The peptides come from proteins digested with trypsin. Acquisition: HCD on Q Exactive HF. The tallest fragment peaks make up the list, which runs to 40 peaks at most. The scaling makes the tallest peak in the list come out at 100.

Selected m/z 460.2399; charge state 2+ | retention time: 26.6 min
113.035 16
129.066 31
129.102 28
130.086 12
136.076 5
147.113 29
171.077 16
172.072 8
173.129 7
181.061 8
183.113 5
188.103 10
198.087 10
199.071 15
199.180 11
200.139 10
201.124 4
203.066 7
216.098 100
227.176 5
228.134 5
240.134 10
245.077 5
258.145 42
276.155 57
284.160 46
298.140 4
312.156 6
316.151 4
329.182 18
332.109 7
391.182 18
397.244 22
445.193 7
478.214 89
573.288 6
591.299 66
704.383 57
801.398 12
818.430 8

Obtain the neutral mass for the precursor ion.
918.465 Da = 2 × (m/z − 1.00728).

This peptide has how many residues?
Number of residues: 8.

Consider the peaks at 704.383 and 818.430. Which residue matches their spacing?
Measured gap 114.047 versus residue mass 114.043: a match to asparagine (N).

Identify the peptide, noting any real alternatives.
1. TNLLSDEK (prob. 99%)

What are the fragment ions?
147.113 y1, 276.155 y2, 391.182 y3, 478.214 y4, 591.299 y5, 704.383 y6, 818.430 y7, 216.098 b2, 329.182 b3, 129.102 y1-H2O, 130.086 y1-NH3, 258.145 y2-H2O, 573.288 y5-H2O, 801.398 y7-NH3, 198.087 b2-H2O, 199.071 b2-NH3, 312.156 b3-NH3, 188.103 a2, 173.129 internal LS-CO, 183.113 internal LS-H2O, 199.180 internal LL-CO, 200.139 internal NL-CO, 201.124 internal LS, 203.066 internal SD, 227.176 internal LL, 228.134 internal NL, 245.077 internal DE, 298.140 internal LSD-H2O, 316.151 internal LSD, 332.109 internal SDE, 445.193 internal LSDE